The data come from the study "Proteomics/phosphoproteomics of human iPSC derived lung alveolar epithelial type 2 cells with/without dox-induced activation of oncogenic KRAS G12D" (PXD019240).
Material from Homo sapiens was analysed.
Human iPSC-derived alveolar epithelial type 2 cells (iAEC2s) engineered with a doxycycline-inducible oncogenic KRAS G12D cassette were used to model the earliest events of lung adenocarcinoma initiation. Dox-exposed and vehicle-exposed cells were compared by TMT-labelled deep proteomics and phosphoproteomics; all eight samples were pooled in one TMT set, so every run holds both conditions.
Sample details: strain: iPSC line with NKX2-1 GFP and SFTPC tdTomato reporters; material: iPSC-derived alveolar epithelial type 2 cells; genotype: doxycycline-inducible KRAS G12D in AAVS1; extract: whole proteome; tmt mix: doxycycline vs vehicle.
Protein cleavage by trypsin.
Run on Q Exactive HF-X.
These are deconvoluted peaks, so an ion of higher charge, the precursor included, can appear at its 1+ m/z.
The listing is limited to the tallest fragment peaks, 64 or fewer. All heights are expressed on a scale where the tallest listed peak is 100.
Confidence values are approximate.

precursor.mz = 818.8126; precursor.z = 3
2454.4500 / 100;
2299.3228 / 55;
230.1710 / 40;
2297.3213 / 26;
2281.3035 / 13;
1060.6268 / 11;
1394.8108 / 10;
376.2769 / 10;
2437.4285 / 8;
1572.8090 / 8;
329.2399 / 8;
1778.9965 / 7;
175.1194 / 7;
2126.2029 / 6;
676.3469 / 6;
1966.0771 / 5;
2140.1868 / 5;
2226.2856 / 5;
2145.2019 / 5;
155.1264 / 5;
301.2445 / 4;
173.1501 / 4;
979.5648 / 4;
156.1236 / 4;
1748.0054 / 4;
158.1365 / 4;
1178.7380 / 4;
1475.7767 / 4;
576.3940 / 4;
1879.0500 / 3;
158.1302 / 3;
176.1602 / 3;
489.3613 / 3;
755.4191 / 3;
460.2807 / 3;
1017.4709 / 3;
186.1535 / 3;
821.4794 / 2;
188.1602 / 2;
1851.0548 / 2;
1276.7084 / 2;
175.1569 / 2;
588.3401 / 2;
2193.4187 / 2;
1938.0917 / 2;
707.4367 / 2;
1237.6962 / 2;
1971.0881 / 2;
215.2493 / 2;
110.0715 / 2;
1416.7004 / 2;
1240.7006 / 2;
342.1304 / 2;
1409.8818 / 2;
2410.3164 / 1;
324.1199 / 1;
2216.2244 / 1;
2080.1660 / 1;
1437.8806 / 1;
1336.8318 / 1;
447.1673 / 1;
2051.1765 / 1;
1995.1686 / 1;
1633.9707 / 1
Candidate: (tmt)-VMQK(tmt)DSEK(tmt)NMSIK(tmt)
Conf.: 99%
Modified residues: a TMT 6/10/11-plex tag on the N-terminus, a TMT 6/10/11-plex tag on K4, a TMT 6/10/11-plex tag on K8 and a TMT 6/10/11-plex tag on K13 | Formula: C95[13C]16H192N22[15N]4O30S2 | Calculated mass: 2453.4157 Da | Bonds covered: 11 of 12 | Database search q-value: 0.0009 | Source protein: 26S proteasome regulatory subunit 8 (PSMC5, P62195) | Neutral mass: 2453.416 Da
Peak annotations:
m/z 230.1710: whole tag
m/z 301.2445: a1
m/z 329.2399: b1
m/z 376.2769: y1
m/z 460.2807: b2
m/z 489.3613: y2
m/z 576.3940: y3
m/z 588.3401: b3
m/z 707.4367: y4
m/z 755.4191: y9++
m/z 821.4794: y5
m/z 1060.6268: b5
m/z 1178.7380: y6
m/z 1276.7084: b7
m/z 1394.8108: y8
m/z 1633.9707: b8
m/z 1748.0054: b9
m/z 1851.0548: a10
m/z 1879.0500: b10
m/z 1938.0917: a11
m/z 1966.0771: b11
m/z 1995.1686: y11
m/z 2126.2029: y12